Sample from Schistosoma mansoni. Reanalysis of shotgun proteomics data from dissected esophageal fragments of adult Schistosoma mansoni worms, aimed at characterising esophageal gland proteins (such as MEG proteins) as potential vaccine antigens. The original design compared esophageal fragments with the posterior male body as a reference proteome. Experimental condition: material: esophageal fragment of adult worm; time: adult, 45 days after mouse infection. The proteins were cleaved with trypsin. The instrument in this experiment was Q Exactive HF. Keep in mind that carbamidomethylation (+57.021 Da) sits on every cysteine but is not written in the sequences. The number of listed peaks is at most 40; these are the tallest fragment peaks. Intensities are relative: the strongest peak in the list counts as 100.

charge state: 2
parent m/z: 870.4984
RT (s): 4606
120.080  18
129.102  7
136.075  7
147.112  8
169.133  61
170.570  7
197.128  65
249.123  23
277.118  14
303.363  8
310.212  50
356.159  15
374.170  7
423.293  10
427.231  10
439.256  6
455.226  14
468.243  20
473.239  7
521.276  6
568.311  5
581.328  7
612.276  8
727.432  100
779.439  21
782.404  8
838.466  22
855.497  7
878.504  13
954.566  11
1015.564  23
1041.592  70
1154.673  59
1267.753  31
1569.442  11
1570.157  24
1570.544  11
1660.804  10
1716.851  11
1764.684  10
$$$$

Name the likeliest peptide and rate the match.
EFPVLLSVQPLQEIK (secure, 99%)

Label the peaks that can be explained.
120.080 imm(F), 129.102 y1-H2O, 147.112 y1, 169.133 internal PV-CO, 197.128 internal PV, 249.123 a2, 277.118 b2, 310.212 internal PVL, 356.159 b3-H2O, 374.170 b3, 423.293 internal PVLL, 455.226 b4-H2O, 468.243 internal PLQE, 473.239 b4, 568.311 b5-H2O, 581.328 internal PLQEI, 727.432 y6, 838.466 y7-NH3, 855.497 y7, 954.566 y8, 1041.592 y9, 1154.673 y10, 1267.753 y11

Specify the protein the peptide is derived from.
non-specific serine/threonine protein kinase (A0A5K4ELN3), residues 5830 to 5844; number of other genes with the same peptide: 1.

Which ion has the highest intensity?
Peak at m/z 727.432, assigned y6: the last 6 residues (PLQEIK), charge 1+.